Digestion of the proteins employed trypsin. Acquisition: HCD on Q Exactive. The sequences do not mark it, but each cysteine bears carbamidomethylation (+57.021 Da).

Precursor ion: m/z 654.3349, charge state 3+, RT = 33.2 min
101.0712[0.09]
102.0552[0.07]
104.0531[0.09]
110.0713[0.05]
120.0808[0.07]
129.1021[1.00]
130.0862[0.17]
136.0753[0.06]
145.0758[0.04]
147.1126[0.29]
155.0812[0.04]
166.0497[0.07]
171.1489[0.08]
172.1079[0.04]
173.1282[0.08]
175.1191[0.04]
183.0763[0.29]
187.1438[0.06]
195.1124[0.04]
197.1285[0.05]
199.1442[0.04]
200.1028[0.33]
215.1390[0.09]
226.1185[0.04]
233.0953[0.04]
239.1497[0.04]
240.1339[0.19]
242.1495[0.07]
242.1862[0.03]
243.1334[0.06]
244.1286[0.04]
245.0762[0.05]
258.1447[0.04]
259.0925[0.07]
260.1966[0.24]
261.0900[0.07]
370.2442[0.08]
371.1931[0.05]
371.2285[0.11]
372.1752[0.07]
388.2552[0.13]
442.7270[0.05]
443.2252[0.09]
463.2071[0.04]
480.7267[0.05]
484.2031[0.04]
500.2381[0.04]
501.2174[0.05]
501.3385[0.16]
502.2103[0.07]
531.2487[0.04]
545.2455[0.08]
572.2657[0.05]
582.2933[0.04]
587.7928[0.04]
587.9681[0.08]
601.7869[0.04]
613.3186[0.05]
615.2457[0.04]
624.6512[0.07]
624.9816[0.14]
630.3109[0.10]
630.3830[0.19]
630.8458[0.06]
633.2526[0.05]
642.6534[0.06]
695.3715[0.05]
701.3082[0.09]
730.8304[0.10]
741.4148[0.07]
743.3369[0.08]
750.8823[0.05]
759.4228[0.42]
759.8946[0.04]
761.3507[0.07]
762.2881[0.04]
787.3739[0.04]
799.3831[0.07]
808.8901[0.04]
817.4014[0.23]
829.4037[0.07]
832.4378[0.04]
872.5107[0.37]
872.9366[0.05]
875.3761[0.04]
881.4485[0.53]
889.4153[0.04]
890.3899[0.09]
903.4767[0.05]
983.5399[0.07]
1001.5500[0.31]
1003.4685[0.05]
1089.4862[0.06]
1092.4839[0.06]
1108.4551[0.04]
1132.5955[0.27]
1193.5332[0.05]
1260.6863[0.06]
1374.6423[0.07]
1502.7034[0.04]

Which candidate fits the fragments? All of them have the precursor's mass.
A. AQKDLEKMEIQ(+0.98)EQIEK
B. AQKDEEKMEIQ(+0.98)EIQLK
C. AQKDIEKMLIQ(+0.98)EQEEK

Answer: B

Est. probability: 99%
Annotation: y1 +K (147.1126), y2 +L (260.1966), y3 +Q (388.2552), y4 +I (501.3385), y5 +E (630.3830), y6 +Q(+0.98) (759.4228), y7 +I (872.5107), y8 +E (1001.5500), y9 +M (1132.5955), y10 +K (1260.6863), y10++ (630.8458), y11++ +E (695.3715), y12++ +E (759.8946), y13++ +D (817.4014), y14++ +K (881.4485), y14+++ (587.9681), b2 +AQ (200.1028), b4 +KD (443.2252), b5 +E (572.2657), b6 +E (701.3082), b7 +K (829.4037), b8++ +M (480.7267), b9 +E (1089.4862), b9++ (545.2455), b10++ +I (601.7869), b12++ +Q(+0.98)E (730.8304), b13++ +I (787.3739), y1-H2O (129.1021), y1-NH3 (130.0862), y2-H2O (242.1862), y3-H2O (370.2442), y3-NH3 (371.2285), y6-H2O (741.4148), y8-H2O (983.5399), y12-H2O++ (750.8823), y13-NH3++ (808.8901), y14-NH3++ (872.9366), b2-NH3 (183.0763), a2 (172.1079), internal EI-CO (215.1390), internal ME-CO (233.0953), internal EK-H2O (240.1339), internal IQ (242.1495), internal EI (243.1334), internal KD (244.1286), internal DE (245.0762), internal EK (258.1447), internal EE (259.0925), internal ME (261.0900), internal EIQ (371.1931), internal EIQ(+0.98) (372.1752), internal Q(+0.98)EIQ (500.2381), internal EIQ(+0.98)E (501.2174), internal KDEE (502.2103), Imm-Q (101.0712), Imm-E (102.0552), Imm-M (104.0531)